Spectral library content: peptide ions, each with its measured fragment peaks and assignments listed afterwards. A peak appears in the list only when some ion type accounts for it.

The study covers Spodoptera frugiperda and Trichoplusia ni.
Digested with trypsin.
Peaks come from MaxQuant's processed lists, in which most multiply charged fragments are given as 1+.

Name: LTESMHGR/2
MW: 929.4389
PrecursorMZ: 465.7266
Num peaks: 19
175.119 6 y(1)
187.145 29 a(2)
197.129 18 b(2)-H2O
203.103 6 internal TE-CO
215.139 14 b(2)
231.098 4 internal TE
232.141 16 y(2)
294.141 4 y(5) 2+
349.655 14 y(6)-H2O 2+
369.200 19 y(3)
400.180 5 y(7)-H2O 2+
409.184 15 y(7) 2+
456.719 4 precursor-H2O 2+
500.241 15 y(4)
587.274 82 y(5)
698.306 11 y(6)-H2O
699.296 5 y(6)-NH3
716.316 100 y(6)
817.361 57 y(7)
Estimated confidence: 99%

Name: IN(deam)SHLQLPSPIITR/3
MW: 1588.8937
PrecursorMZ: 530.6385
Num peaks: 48
157.097 6 internal PS-CO
167.082 2 internal PS-H2O
175.120 4 y(1)
183.149 6 internal LP-CO
185.093 7 internal PS
211.145 3 internal LP
225.099 1 internal SH
259.140 2 y(2)-NH3
276.167 3 y(2)
322.116 2 internal N(deam)SH-H2O
340.125 5 internal N(deam)SH
343.713 1 y(6) 2+
347.679 3 b(6) 2+
372.226 2 y(3)-NH3
383.234 1 y(7)-H2O 2+
389.252 18 y(3)
425.216 2 a(4)
435.199 1 b(4)-H2O
452.747 1 b(8) 2+
453.208 10 b(4)
466.243 2 internal SHLQ
502.336 14 y(4)
538.301 2 a(5)
566.296 6 b(5)
582.367 2 y(5)-NH3
599.388 100 y(5)
666.360 4 a(6)
676.346 3 b(6)-H2O
677.330 6 b(6)-NH3
686.421 26 y(6)
694.354 41 b(6)
729.911 4 y(13)-H2O 2+
730.402 4 y(13)-NH3 2+
765.460 12 y(7)-H2O
779.444 6 a(7)
783.473 72 y(7)
789.426 2 b(7)-H2O
790.407 5 b(7)-NH3
807.436 41 b(7)
896.558 6 y(8)
973.509 5 b(9)-H2O
991.521 5 b(9)
1006.603 2 y(9)-H2O
1024.612 6 y(9)
1137.688 2 y(10)
1361.795 1 y(12)
1458.805 2 y(13)-H2O
1476.816 9 y(13)
Estimated confidence: 98%

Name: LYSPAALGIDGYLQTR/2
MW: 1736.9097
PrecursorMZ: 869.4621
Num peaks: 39
136.076 6 imm(Y)
141.103 3 internal PA-CO
157.097 2 internal SP-CO
169.097 8 internal PA
175.119 2 y(1)
185.092 3 internal SP
238.119 4 internal SPA-H2O
240.135 16 internal PAA
249.160 14 a(2)
251.102 2 internal YS
256.130 8 internal SPA
276.167 2 y(2)
277.155 10 b(2)
327.166 9 internal SPAA
346.177 1 b(3)-H2O
353.219 6 internal PAAL
364.188 5 b(3)
404.225 4 y(3)
410.240 3 internal PAALG
517.311 4 y(4)
523.326 2 internal PAALGI
575.321 1 a(6)
585.304 2 b(6)-H2O
603.314 3 b(6)
680.373 2 y(5)
698.385 1 b(7)-H2O
737.395 39 y(6)
852.423 29 y(7)
965.507 16 y(8)
1004.519 2 y(9)-H2O
1005.508 2 y(9)-NH3
1022.528 100 y(9)
1135.611 49 y(10)
1206.649 33 y(11)
1277.687 11 y(12)
1356.720 1 y(13)-H2O
1374.739 42 y(13)
1443.766 2 y(14)-H2O
1461.769 17 y(14)
Estimated confidence: 99%

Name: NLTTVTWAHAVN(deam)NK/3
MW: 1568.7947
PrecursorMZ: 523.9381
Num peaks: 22
129.103 62 y(1)-H2O
130.087 7 y(1)-NH3
147.113 21 y(1)
173.129 9 internal TV-CO
183.113 26 internal TV-H2O
185.093 10 internal TT-H2O
200.139 100 a(2)
201.123 9 internal TV
203.103 11 internal TT
228.134 38 b(2)
261.156 60 y(2)
284.163 10 internal TTV-H2O
302.169 8 internal TTV
376.183 6 y(3)
546.291 10 y(5)
621.307 21 y(11) 2+
671.844 11 y(12) 2+
683.345 21 y(6)
737.351 7 y(7)-NH3
754.386 11 y(7)
940.468 29 y(8)
1041.513 80 y(9)
Estimated confidence: 95%
Close rivals: NLTTVTWAHAVNN(deam)K (5%)